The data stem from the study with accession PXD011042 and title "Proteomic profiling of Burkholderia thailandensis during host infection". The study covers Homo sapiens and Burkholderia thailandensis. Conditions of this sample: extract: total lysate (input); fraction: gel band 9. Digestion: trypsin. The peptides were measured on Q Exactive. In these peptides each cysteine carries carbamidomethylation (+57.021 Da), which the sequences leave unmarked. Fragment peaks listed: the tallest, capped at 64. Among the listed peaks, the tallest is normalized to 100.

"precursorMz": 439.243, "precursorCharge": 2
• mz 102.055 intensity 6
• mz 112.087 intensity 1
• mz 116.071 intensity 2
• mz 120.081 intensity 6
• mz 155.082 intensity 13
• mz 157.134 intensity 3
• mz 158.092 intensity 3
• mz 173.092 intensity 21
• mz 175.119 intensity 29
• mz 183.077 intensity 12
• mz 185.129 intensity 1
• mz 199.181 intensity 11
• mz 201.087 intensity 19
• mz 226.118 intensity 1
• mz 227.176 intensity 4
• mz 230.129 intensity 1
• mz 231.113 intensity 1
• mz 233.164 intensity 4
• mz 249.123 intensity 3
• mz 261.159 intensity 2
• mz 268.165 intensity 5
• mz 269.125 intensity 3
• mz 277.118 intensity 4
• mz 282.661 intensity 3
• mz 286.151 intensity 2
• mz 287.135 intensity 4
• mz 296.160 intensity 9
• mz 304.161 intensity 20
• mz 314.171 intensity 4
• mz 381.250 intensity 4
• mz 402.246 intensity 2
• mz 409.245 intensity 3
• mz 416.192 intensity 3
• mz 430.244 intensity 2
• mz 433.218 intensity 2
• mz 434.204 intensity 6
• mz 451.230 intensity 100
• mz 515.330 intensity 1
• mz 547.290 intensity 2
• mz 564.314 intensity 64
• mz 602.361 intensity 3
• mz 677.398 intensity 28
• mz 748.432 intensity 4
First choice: EALLFER 0.99
Elemental formula: C40H64N10O12 | Intensity explained: 90% | From protein: Small ribosomal subunit protein uS2 (rpsB, Q2SWZ8) | Residues: 132-138 | Organism: Burkholderia thailandensis
Identified fragments: y1 175.119, y2 304.161, y3 451.230, y4 564.314, y4²⁺ 282.661, y5 677.398, y6 748.432, b2 201.087, b3 314.171, y1-NH3 158.092, y2-H2O 286.151, y2-NH3 287.135, y3-H2O 433.218, y3-NH3 434.204, y4-NH3 547.290, b2-H2O 183.077, b3-H2O 296.160, b4-H2O 409.245, a1 102.055, a2 173.092, internal AL-CO 157.134, internal AL 185.129, internal LL-CO 199.181, internal LL 227.176, internal LF-CO 233.164, internal FE-CO 249.123, internal LF 261.159, internal FE 277.118, imm. R-NH3 112.087, imm. F 120.081